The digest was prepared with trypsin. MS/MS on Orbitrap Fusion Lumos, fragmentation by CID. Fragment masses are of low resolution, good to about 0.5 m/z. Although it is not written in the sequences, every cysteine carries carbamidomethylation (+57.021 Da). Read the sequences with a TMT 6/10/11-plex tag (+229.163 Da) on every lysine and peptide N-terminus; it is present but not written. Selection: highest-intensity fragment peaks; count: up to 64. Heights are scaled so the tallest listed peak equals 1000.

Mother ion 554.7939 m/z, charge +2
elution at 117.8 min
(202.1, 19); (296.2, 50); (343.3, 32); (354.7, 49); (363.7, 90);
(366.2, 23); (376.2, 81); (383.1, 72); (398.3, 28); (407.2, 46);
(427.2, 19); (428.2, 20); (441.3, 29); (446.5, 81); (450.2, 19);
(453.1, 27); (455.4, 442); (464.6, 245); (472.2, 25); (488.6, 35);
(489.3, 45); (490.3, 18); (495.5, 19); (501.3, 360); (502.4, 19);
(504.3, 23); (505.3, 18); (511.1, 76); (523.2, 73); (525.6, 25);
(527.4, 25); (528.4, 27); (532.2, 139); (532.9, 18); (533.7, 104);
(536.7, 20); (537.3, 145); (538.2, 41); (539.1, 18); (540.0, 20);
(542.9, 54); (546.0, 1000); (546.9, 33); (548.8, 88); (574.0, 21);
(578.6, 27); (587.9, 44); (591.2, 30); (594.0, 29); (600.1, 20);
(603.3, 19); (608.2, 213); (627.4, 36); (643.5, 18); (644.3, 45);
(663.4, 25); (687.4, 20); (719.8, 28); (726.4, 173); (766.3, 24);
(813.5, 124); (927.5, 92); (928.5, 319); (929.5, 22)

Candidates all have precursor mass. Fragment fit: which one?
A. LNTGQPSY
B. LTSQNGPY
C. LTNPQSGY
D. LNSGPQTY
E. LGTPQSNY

LGTPQSNY (E). Count the b and y ions that match: 4 for A, 5 for B, 3 for C, 3 for D and 10 for E.

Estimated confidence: 0.99
Interpreted peaks: [(296.2, "y2"), (343.3, "b1"), (366.2, "y3-NH3"), (383.1, "y3"), (501.3, "b3"), (502.4, "b3 isotope"), (546.0, "p-H2O^2"), (591.2, "y5-NH3"), (608.2, "y5"), (726.4, "b5"), (766.3, "y7"), (813.5, "b6"), (927.5, "b7")]